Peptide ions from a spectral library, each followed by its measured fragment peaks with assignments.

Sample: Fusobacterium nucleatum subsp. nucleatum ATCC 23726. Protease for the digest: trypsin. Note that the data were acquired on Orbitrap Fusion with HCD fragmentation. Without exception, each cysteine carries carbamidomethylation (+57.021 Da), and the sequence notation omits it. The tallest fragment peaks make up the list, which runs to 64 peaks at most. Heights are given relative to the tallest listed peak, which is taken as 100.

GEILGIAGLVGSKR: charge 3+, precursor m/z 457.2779
• 120.081 — 25
• 124.039 — 7
• 129.102 — 29
• 130.087 — 6
• 136.076 — 10
• 141.066 — 28
• 143.118 — 61 [LG-CO internal]
• 147.113 — 8
• 149.163 — 6
• 149.171 — 11
• 149.181 — 7
• 149.190 — 5
• 157.134 — 5 [IA-CO internal]
• 158.093 — 4 [y1-NH3+]
• 159.077 — 39 [a2+]
• 171.113 — 30 [LG internal]
• 173.453 — 8
• 175.119 — 35 [y1+]
• 185.129 — 5 [IA internal]
• 185.165 — 7 [LV-CO internal]
• 187.072 — 47 [b2+]
• 197.129 — 13
• 199.181 — 27 [IL-CO internal]
• 213.160 — 5 [LV internal]
• 215.139 — 10
• 217.137 — 7
• 219.150 — 4
• 226.119 — 4 [VGS-H2O internal]
• 227.176 — 13 [IL internal]
• 239.176 — 6
• 242.151 — 23 [GIA internal]
• 244.130 — 4 [VGS internal]
• 254.151 — 5
• 261.157 — 5
• 271.177 — 5
• 272.161 — 6 [a3+]
• 273.672 — 9 [y5++]
• 284.197 — 19 [ILG internal]
• 292.152 — 4
• 299.172 — 13 [GIAG internal]
• 300.156 — 19 [b3+]
• 303.178 — 17
• 310.213 — 6
• 358.725 — 10 [y7++]
• 384.262 — 10
• 390.246 — 6 [y3+]
• 394.244 — 16 [y8++]
• 412.257 — 6
• 430.242 — 9 [y4-NH3+]
• 446.237 — 5
• 447.268 — 57 [y4+]
• 464.194 — 13
• 479.296 — 5 [y10++]
• 529.311 — 7 [y5-NH3+]
• 535.267 — 5
• 546.337 — 64 [y5+]
• 565.273 — 4
• 659.422 — 16 [y6+]
• 699.417 — 4 [y7-NH3+]
• 716.443 — 70 [y7+]
• 770.455 — 8 [y8-NH3+]
• 787.479 — 100 [y8+]
• 900.564 — 4 [y9+]
• 957.584 — 27 [y10+]
Confidence: high, 99%

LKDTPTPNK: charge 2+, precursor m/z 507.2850
• 101.071 — 5
• 120.081 — 6
• 129.102 — 100 [y1-H2O+]
• 130.086 — 7 [y1-NH3+]
• 136.076 — 5
• 147.113 — 10 [y1+]
• 158.092 — 3
• 168.077 — 4
• 173.451 — 18
• 175.119 — 3
• 186.087 — 3
• 199.108 — 5
• 212.103 — 8
• 225.160 — 3 [b2-NH3+]
• 226.119 — 4
• 242.186 — 7 [b2+]
• 244.130 — 4 [y2-NH3+]
• 254.114 — 3
• 258.144 — 3
• 261.155 — 3 [y2+]
• 269.125 — 7
• 270.110 — 3
• 272.124 — 3
• 287.135 — 4
• 303.215 — 3
• 323.172 — 5
• 340.198 — 4 [y3-H2O+]
• 341.183 — 9 [y3-NH3+]
• 356.218 — 3
• 356.710 — 3
• 357.214 — 5 [b3+]
• 358.209 — 48 [y3+]
• 373.172 — 5
• 380.158 — 3
• 386.216 — 10
• 398.167 — 3
• 402.281 — 5
• 426.228 — 6
• 428.853 — 8
• 435.234 — 16
• 442.231 — 3 [y4-NH3+]
• 450.744 — 8 [y8++]
• 453.229 — 3
• 459.256 — 4 [y4+]
• 469.241 — 4
• 473.284 — 4
• 478.242 — 11
• 490.767 — 3
• 499.281 — 17
• 499.773 — 6
• 530.341 — 9
• 538.299 — 5 [y5-H2O+]
• 556.309 — 19 [y5+]
• 601.380 — 16
• 630.285 — 12
• 657.357 — 14 [y6+]
• 729.439 — 6
• 754.376 — 7 [y7-H2O+]
• 755.365 — 3 [y7-NH3+]
• 772.385 — 28 [y7+]
• 777.354 — 11
• 830.488 — 7
• 887.505 — 5
• 900.484 — 4 [y8+]
Confidence: high, 99%

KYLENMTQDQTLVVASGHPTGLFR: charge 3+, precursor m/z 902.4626
• 175.119 — 13 [y1+]
• 197.165 — 8
• 201.123 — 12
• 207.113 — 22
• 212.103 — 8 [TQ-H2O internal]
• 215.139 — 7 [TL internal]
• 229.119 — 7
• 230.114 — 11 [TQ internal]
• 233.165 — 21 [LF-CO internal]
• 235.108 — 13
• 243.134 — 8 [LE internal]
• 244.093 — 14 [EN internal]
• 249.160 — 7
• 261.160 — 12 [LF internal]
• 278.153 — 12
• 292.166 — 6 [b2+]
• 327.131 — 7 [TQD-H2O internal]
• 345.141 — 8 [TQD internal]
• 350.135 — 46
• 357.178 — 11 [LEN internal]
• 387.240 — 6 [b3-H2O+]
• 391.162 — 6
• 405.251 — 7 [b3+]
• 435.225 — 6
• 446.262 — 6
• 473.200 — 5 [TQDQ internal]
• 516.281 — 6 [b4-H2O+]
• 521.240 — 12
• 521.775 — 6 [y10++]
• 534.293 — 11 [b4+]
• 562.261 — 6 [b9++]
• 571.311 — 10 [y11++]
• 631.311 — 7 [b5-NH3+]
• 659.296 — 7
• 667.808 — 19 [b11-H2O++]
• 668.308 — 30
• 673.371 — 8 [y6-NH3+]
• 676.813 — 20 [b11++]
• 690.395 — 100 [y6+]
• 779.378 — 10 [b6+]
• 827.455 — 17 [y7+]
• 854.373 — 18
• 880.425 — 9 [b7+]
• 884.476 — 33 [y8+]
• 971.508 — 59 [y9+]
• 983.417 — 12
• 1008.484 — 13 [b8+]
• 1042.545 — 84 [y10+]
• 1094.448 — 6
• 1123.511 — 12 [b9+]
• 1141.614 — 83 [y11+]
• 1204.658 — 12
• 1212.522 — 13
• 1240.684 — 45 [y12+]
• 1251.568 — 8 [b10+]
• 1334.612 — 12 [b11-H2O+]
• 1341.568 — 10
• 1352.620 — 13 [b11+]
• 1353.768 — 13 [y13+]
• 1411.717 — 6
• 1412.708 — 6
• 1448.733 — 6
• 1454.818 — 10 [y14+]
• 1465.708 — 8 [b12+]
Confidence: high, 99%

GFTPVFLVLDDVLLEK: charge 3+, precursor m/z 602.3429
• 147.113 — 19 [y1+]
• 150.058 — 25
• 169.134 — 17
• 171.113 — 7
• 173.453 — 100
• 175.119 — 15
• 177.103 — 34 [a2+]
• 183.149 — 11
• 185.165 — 12
• 187.108 — 9
• 197.129 — 21
• 199.181 — 8
• 201.124 — 12
• 205.097 — 14 [b2+]
• 211.144 — 17
• 215.103 — 8
• 227.176 — 11
• 229.119 — 7
• 230.078 — 10
• 230.114 — 6
• 233.165 — 7
• 240.135 — 7
• 244.166 — 8
• 247.144 — 6
• 258.145 — 18 [y2-H2O+]
• 261.160 — 7
• 263.142 — 6
• 276.156 — 12 [y2+]
• 280.167 — 8
• 283.105 — 7
• 303.178 — 23
• 306.145 — 8 [b3+]
• 310.213 — 10
• 328.187 — 9 [VLD internal]
• 329.147 — 8
• 330.130 — 19 [DDV internal]
• 343.162 — 11
• 344.146 — 14 [LDD internal]
• 344.198 — 19 [PVF internal]
• 389.240 — 14 [y3+]
• 414.200 — 8
• 418.205 — 15
• 425.240 — 15
• 443.215 — 22 [VLDD internal]
• 457.282 — 12 [PVFL internal]
• 484.260 — 6 [b5-H2O+]
• 489.242 — 15
• 502.325 — 17 [y4+]
• 522.257 — 10
• 539.284 — 15
• 556.300 — 10
• 631.327 — 11 [b6-H2O+]
• 636.312 — 27
• 652.368 — 9
• 685.353 — 8
• 716.417 — 16 [y6+]
• 735.380 — 24
• 744.407 — 21 [b7-H2O+]
• 831.448 — 29 [y7+]
• 834.444 — 10
• 843.476 — 11 [b8-H2O+]
• 944.531 — 18 [y8+]
• 1004.556 — 8
• 1043.606 — 8 [y9+]
Confidence: high, 99%